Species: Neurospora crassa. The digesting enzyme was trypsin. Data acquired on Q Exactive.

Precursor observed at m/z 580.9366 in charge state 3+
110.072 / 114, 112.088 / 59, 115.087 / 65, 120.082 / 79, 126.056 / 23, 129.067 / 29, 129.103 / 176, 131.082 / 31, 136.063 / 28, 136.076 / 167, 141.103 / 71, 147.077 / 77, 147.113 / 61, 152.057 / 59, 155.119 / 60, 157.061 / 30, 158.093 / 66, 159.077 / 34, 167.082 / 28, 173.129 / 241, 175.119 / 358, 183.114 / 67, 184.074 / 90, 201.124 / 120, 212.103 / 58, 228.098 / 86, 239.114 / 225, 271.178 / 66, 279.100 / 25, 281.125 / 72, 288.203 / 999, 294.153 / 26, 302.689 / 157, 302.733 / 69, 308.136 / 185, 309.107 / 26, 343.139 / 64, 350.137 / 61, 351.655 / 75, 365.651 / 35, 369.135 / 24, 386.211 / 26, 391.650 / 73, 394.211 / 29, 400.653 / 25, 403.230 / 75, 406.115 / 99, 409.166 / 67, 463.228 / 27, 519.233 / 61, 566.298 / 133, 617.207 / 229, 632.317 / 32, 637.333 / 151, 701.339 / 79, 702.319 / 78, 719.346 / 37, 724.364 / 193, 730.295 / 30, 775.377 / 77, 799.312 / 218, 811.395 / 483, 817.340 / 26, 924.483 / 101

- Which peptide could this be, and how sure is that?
  THS[Phospho]PNISISSAYDLR [firm]

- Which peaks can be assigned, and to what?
  175.119 is y1 | 288.203 is y2 | 403.230 is y3 | 566.298 is y4 | 637.333 is y5 | 724.364 is y6 | 811.395 is y7 | 924.483 is y8 | 239.114 is b2 | 406.115 is b3 | 617.207 is b5 | 309.107 is b5(2+) | 730.295 is b6 | 365.651 is b6(2+) | 409.166 is b7(2+) | 158.093 is y1-NH3 | 271.178 is y2-NH3 | 386.211 is y3-NH3 | 308.136 is b3-H3PO4 | 519.233 is b5-H3PO4 | 632.317 is b6-H3PO4 | 719.346 is b7-H3PO4 | 799.312 is b7-H2O | 400.653 is b7-NH3(2+) | 131.082 is int. SA-CO | 159.077 is int. SA | 173.129 is int. IS-CO | 183.114 is int. IS-H2O | 201.124 is int. IS | 212.103 is int. PN | 279.100 is int. YD | 350.137 is int. AYD | 110.072 is immonium H | 112.088 is immonium R-NH3 | 136.076 is immonium Y

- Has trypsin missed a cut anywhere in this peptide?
  None present.

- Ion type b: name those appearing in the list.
  b2, b3, b5, b6 and b7.

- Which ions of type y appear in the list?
  y1, y2, y3, y4, y5, y6, y7 and y8.